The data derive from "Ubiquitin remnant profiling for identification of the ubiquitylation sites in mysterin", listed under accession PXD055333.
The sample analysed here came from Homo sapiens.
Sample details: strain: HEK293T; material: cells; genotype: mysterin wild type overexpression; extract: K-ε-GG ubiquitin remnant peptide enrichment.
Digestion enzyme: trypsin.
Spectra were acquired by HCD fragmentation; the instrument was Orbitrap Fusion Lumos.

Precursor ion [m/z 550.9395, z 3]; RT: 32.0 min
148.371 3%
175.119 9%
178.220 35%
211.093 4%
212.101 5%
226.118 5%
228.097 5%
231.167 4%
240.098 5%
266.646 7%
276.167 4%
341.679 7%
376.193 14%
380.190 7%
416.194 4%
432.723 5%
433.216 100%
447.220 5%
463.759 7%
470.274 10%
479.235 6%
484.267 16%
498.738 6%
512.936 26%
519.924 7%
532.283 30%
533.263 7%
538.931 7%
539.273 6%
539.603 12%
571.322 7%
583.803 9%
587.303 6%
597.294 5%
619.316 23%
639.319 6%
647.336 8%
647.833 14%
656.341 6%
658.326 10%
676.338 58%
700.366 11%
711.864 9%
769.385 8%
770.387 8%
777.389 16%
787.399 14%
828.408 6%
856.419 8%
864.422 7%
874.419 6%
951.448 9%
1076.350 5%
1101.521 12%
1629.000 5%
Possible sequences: {"K[GG]VQTESSTGSVGSNR": "high"}
PTMs: a diglycine remnant of ubiquitin on K1 | Error: -0.1 ppm | Backbone bonds with an ion: 11 of 14 | Species: Homo sapiens | Order not shown by the fragments: K1-Q3, S13-N14
Annotated peaks: 175.119 y1, 266.646 y5^2, 341.679 b5-H2O^2, 376.193 y3, 380.190 y8-H2O^2, 416.194 y4-NH3, 433.216 y4, 470.274 b3, 479.235 b8-H2O^2, 532.283 y5, 571.322 b4, 619.316 y6, 658.326 y7-H2O, 676.338 y7, 700.366 b5, 769.385 b6-H2O, 777.389 y8, 787.399 b6, 856.419 b7-H2O, 864.422 y9, 874.419 b7, 951.448 y10, 1101.521 b10-H2O